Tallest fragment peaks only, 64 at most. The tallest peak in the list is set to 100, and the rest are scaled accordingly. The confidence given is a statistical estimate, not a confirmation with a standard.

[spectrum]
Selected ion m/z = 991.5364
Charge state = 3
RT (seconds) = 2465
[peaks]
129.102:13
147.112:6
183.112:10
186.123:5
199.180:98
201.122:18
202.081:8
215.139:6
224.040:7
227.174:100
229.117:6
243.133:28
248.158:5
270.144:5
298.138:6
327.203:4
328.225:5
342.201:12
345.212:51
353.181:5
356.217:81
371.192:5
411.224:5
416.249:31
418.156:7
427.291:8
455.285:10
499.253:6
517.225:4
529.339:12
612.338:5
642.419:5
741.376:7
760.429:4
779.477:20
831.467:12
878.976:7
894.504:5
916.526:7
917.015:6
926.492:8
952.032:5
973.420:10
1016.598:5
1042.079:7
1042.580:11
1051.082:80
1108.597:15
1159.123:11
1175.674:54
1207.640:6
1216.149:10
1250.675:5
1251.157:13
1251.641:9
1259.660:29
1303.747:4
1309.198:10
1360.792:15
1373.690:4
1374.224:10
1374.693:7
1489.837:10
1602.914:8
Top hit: ILEVSNTDPTATQLEGKPLADHLLAPTK
Reliability: 0.99
Next best: n/a
PTMs: none | Calculated mass: 2971.5866 Da | Mass error: +0.3 ppm | Observed mass: 2971.587 Da | Order not shown by the fragments: P9-T10, T12-Q13, G16-K17, P18-A20
Ions assigned:
227.174 b_2+
199.180 a_2+
356.217 b_3+
1051.082 y_20++
1175.674 y_11+
345.212 y_3+
416.249 y_4+
1259.660 y_24++
243.133 internal LE
779.477 y_7+
201.122 internal EV-CO
1360.792 y_13+
1108.597 y_21++
129.102 y_1-H2O+
1251.157 y_24-NH3++
342.201 internal LEV
529.339 y_5+
1159.123 y_22++
1042.580 y_20-NH3++
1489.837 y_14+
455.285 b_4+
1216.149 y_23++
1309.198 y_25++
1602.914 y_15+
202.081 internal SN
427.291 a_4+
418.156 internal SNTD
1042.079 y_20-H2O++
916.526 y_17++
215.139 internal LE-CO
229.117 internal EV
147.112 y_1+
499.253 internal PTATQ
1207.640 y_23-NH3++
952.032 y_18++
612.338 internal PTATQL
894.504 y_8+
186.123 internal GK
642.419 y_6+
248.158 y_2+
270.144 internal PTA
328.225 a_3+
371.192 internal QLE
353.181 internal QLE-H2O
327.203 y_3-H2O+

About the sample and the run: Proteolytic enzyme: trypsin. Run on Q Exactive HF.